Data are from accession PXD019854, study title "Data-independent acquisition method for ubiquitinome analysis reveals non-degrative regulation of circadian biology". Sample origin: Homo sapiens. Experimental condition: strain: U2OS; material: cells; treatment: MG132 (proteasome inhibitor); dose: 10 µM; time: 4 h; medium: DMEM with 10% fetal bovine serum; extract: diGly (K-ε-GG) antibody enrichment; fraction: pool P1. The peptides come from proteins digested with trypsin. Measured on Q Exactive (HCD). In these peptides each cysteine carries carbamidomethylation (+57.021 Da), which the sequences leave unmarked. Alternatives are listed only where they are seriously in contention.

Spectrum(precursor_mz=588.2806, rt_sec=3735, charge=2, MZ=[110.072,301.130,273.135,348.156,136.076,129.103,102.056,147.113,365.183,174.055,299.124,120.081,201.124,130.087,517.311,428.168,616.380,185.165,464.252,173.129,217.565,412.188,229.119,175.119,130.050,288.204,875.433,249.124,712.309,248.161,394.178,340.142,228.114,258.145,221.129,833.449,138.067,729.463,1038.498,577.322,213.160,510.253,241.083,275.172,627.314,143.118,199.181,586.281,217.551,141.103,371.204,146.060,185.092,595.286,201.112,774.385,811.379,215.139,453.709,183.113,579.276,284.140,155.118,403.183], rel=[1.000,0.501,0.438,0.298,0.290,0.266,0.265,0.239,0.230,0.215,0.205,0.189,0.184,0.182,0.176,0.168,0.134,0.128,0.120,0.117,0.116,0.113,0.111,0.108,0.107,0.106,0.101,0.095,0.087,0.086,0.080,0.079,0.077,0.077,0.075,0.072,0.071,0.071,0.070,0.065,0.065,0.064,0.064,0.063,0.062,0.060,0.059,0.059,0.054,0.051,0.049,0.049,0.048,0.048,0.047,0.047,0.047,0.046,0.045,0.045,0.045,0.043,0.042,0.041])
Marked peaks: y1 +K = 147.113 | y2 +W[+31.9898] = 365.183 | y3 +V = 464.252 | y4 +Y = 627.314 | y5 +F = 774.385 | y6 +T = 875.433 | y7 +Y = 1038.498 | b2 +HY = 301.130 | b5 +TFY = 712.309 | b6 +V = 811.379 | y1-H2O = 129.103 | y1-NH3 = 130.087 | y2-NH3 = 348.156 | a2 = 273.135 | precursor-H2O^2 = 579.276 | internal-TF-CO = 221.129 | internal-TF = 249.124 | internal-YTF-H2O = 394.178 | internal-YTF = 412.188 | imm. H = 110.072 | imm. F = 120.081 | imm. Y = 136.076
Likeliest peptide: HYTFYVW[+31.9898]K
Assignment confidence: 90%
PTMs: dioxidation on W7; Formula: C59H74N12O14; Precursor error: +1.6 ppm; Explained intensity: 55%; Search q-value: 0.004; Neutral mass: 1174.547 Da